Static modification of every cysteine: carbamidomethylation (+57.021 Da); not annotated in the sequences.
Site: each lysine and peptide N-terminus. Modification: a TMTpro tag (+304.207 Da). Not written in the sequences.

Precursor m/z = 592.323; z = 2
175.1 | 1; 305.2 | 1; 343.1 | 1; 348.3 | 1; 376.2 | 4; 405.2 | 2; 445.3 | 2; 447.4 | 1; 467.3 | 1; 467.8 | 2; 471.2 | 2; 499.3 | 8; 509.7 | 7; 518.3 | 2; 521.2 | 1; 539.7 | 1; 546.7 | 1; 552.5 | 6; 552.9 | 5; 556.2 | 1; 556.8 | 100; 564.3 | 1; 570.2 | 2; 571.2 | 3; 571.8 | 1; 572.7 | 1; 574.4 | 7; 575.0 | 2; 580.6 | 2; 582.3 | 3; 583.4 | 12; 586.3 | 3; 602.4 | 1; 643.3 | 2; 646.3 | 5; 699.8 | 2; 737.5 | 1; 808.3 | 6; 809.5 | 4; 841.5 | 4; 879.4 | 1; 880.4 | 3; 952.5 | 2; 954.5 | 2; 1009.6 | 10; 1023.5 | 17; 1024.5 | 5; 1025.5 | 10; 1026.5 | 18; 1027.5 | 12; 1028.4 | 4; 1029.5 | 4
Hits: {"AAAQYAER": "90%"}
Elemental formula: C45[13C]7H83N13[15N]2O16
Matched intensity: 15%
Backbone bonds with an ion: 6 of 7
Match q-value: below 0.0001
From protein: Putative membrane protein (KY5_2179c, A0A291Q6T7)
Measured neutral mass: 1182.631 Da
Peaks accounted for:
175.1 | 1 "y1"; 305.2 | 1 "none"; 343.1 | 1 "none"; 348.3 | 1 "none"; 376.2 | 4 "b1"; 405.2 | 2 "none"; 445.3 | 2 "none"; 447.4 | 1 "none"; 467.3 | 1 "none"; 467.8 | 2 "none"; 471.2 | 2 "none"; 499.3 | 8 "none"; 509.7 | 7 "none"; 518.3 | 2 "b3"; 521.2 | 1 "none"; 539.7 | 1 "none"; 546.7 | 1 "none"; 552.5 | 6 "none"; 552.9 | 5 "none"; 556.2 | 1 "none"; 556.8 | 100 "none"; 564.3 | 1 "none"; 570.2 | 2 "none"; 571.2 | 3 "none"; 571.8 | 1 "none"; 572.7 | 1 "none"; 574.4 | 7 "none"; 575.0 | 2 "none"; 580.6 | 2 "none"; 582.3 | 3 "none"; 583.4 | 12 "precursor-H2O²⁺"; 586.3 | 3 "none"; 602.4 | 1 "none"; 643.3 | 2 "none"; 646.3 | 5 "b4"; 699.8 | 2 "none"; 737.5 | 1 "none"; 808.3 | 6 "y7"; 809.5 | 4 "b5"; 841.5 | 4 "none"; 879.4 | 1 "none"; 880.4 | 3 "b6"; 952.5 | 2 "none"; 954.5 | 2 "none"; 1009.6 | 10 "b7"; 1023.5 | 17 "none"; 1024.5 | 5 "none"; 1025.5 | 10 "none"; 1026.5 | 18 "none"; 1027.5 | 12 "none"; 1028.4 | 4 "none"; 1029.5 | 4 "none"

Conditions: Sample species: Streptomyces formicae. The sample: material: whole-cell biomass; medium: SFM agar; time: 5 days growth. Digestion was done with trypsin. The fragmentation method was CID, and the measurements were made on Orbitrap Eclipse. Fragment tolerance: 0.5 m/z.